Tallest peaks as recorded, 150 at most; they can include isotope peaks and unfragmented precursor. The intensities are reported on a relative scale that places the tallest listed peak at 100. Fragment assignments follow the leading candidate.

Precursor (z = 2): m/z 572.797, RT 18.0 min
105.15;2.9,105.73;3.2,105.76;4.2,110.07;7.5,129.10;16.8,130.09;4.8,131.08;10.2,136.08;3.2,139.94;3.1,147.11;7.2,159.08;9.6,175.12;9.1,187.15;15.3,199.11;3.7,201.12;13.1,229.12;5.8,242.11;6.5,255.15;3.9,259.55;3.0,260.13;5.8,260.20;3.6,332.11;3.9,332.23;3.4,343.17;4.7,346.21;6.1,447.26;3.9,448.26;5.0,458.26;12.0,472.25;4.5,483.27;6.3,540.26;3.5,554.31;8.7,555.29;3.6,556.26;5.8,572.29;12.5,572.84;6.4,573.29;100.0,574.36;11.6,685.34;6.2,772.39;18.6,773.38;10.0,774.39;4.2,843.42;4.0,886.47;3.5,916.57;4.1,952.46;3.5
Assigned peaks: y1 (147.11), y4 (346.21), y5 (483.27), y6 (554.31), y7 (685.34), y8 (772.39), b2 (159.08), b3 (260.13), y1-18 (129.10), y1-17 (130.09), y2-17 (201.12), b3-18 (242.11), a2 (131.08), immonium H (110.07), y8 isotope (773.38), y8 2nd isotope (774.39)
Call: SATLSMAHAGAK, high, 99%
Elemental formula: C47H81N15O16S
Explained intensity: 36%
Backbone bonds with an ion: 8 of 11
Species: Saccharomyces cerevisiae
Termini: one end was not made by the enzyme

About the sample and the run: The analysed material came from Saccharomyces cerevisiae. The sample: material: mitochondria; genotype: wild type; method: Orbitrap Exploris 480, DDA positive mode. Proteolytic enzyme: trypsin. Fragmentation | HCD.